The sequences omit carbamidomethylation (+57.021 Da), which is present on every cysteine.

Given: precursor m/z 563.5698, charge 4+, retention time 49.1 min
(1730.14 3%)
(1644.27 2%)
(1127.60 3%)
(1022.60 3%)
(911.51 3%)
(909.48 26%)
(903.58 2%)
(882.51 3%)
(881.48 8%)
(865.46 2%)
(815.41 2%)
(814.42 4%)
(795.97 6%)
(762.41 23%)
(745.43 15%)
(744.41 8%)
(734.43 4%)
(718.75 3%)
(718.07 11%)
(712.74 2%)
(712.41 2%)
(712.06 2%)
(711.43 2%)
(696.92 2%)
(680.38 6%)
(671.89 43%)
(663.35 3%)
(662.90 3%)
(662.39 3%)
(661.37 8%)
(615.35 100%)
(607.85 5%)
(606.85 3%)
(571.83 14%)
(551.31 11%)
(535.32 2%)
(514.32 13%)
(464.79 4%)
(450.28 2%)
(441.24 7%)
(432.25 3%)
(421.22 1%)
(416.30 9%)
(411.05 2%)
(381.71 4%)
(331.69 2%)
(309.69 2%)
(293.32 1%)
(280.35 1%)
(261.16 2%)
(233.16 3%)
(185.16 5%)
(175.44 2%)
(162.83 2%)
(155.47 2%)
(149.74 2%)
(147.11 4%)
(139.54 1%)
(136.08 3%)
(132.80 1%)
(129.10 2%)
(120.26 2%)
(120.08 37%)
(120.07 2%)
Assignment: VLRYETFISDVLQRDLRK (confident)
Modifications: none
Monoisotopic mass: 2250.2485 Da
Bond coverage: 11 of 17
Protein: Protein UXT (UXT, Q9UBK9)
Residues: 17-34
Annotation: {"120.08": "F immonium", "129.10": "y1-H2O", "136.08": "Y immonium", "147.11": "y1", "185.16": "a2", "233.16": "internal FI-CO", "261.16": "internal FI", "381.71": "b6²⁺", "416.30": "y3", "464.79": "y7²⁺", "514.32": "y8²⁺", "571.83": "y9²⁺", "606.85": "y10-NH3²⁺", "615.35": "y10²⁺", "661.37": "b5", "662.90": "y11-H2O²⁺", "671.89": "y11²⁺", "680.38": "y16³⁺", "718.07": "y17³⁺", "744.41": "b6-H2O", "745.43": "y12²⁺", "762.41": "b6", "881.48": "a7", "909.48": "b7"}

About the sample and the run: Sample organism: Homo sapiens. The proteins had been digested by trypsin. Fragmentation mode: HCD.